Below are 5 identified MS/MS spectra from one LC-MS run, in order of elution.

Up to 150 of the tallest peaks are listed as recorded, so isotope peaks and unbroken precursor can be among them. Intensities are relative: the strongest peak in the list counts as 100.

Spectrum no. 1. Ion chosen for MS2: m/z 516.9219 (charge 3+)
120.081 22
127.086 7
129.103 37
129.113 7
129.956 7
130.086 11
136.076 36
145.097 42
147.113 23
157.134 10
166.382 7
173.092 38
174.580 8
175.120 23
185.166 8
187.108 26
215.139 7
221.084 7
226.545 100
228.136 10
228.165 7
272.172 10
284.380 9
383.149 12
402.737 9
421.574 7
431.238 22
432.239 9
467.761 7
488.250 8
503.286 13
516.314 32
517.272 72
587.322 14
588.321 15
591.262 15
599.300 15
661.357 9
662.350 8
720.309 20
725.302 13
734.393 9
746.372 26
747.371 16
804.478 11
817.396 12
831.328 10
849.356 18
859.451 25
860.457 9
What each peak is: 175.120 y1 +R, 431.238 y4 +ANA, 591.262 y5 +C[Carbamidomethyl], 720.309 y6 +E, 849.356 y7 +E, 488.250 b4, 587.322 b5 +V, 831.328 y7-H2O, 129.113 immonium R, 432.239 y4 M+1
First choice: DKMLVIEEC[Carbamidomethyl]ANAR
Certainty: near certain

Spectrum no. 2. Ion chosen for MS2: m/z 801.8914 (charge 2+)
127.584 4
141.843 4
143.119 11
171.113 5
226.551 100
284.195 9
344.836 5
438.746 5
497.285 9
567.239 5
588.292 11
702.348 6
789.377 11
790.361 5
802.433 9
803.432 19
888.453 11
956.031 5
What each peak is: 588.292 y5, 702.348 y6 +N, 789.377 y7 +S, 888.453 y8 +V, 171.113 b2 +GI, 143.119 a2
First choice: GIGGAMDLVSNPDQTK
Certainty: very likely

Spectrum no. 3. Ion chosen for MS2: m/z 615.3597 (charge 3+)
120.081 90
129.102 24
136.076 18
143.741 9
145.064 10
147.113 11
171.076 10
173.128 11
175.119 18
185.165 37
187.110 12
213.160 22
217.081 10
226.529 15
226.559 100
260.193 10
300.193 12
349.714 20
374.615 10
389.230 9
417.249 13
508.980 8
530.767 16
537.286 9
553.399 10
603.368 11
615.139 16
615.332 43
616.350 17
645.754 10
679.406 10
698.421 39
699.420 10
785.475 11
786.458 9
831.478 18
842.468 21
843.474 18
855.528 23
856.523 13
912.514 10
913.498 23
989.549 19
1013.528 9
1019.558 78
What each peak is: 175.119 y1 +R, 417.249 y3 +LE, 698.421 y6 +PAI, 349.714 y6++, 842.468 y8 +GS, 989.549 y9 +F, 553.399 b5, 855.528 b9, 300.193 internal LVS, 120.081 immonium F, 699.420 y6 M+1, 843.474 y8 M+1
First choice: KLVLVSSGAFGSPAILER
Certainty: very likely

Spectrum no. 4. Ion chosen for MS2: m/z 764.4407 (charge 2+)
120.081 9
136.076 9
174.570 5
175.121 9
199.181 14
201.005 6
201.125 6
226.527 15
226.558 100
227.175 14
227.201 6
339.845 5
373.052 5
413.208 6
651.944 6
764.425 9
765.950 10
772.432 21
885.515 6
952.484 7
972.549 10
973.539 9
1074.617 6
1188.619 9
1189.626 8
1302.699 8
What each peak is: 175.121 y1 +R, 772.432 y7, 885.515 y8 +I, 972.549 y9 +S, 1188.619 y11 +DT, 227.175 b2 +LL, 199.181 a2, 1189.626 y11 M+1
First choice: LLLDTSILSPNVSR
Certainty: very likely

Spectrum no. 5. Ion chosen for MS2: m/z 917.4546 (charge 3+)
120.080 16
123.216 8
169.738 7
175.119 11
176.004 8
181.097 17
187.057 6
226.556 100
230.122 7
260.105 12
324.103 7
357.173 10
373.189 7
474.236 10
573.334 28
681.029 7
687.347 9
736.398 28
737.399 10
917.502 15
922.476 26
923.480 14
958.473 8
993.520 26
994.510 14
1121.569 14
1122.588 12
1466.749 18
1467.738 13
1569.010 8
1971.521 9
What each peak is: 175.119 y1 +R, 573.334 y5, 736.398 y6 +Y, 922.476 y7 +W, 993.520 y8 +A, 1121.569 y9 +Q, 1466.749 y12 +PTF, 260.105 b2 +QM, 373.189 b3 +I, 357.173 internal EVQ, 474.236 internal PTFQ, 120.080 immonium F, 737.399 y6 M+1, 923.480 y7 M+1
First choice: QMIEVQLDPTEPTFQAWYPTVTR
Certainty: very likely

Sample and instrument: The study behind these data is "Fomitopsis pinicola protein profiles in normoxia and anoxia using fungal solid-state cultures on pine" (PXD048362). Species of origin: Fomitopsis pinicola. Digestion: trypsin. MS used: Orbitrap Exploris 480.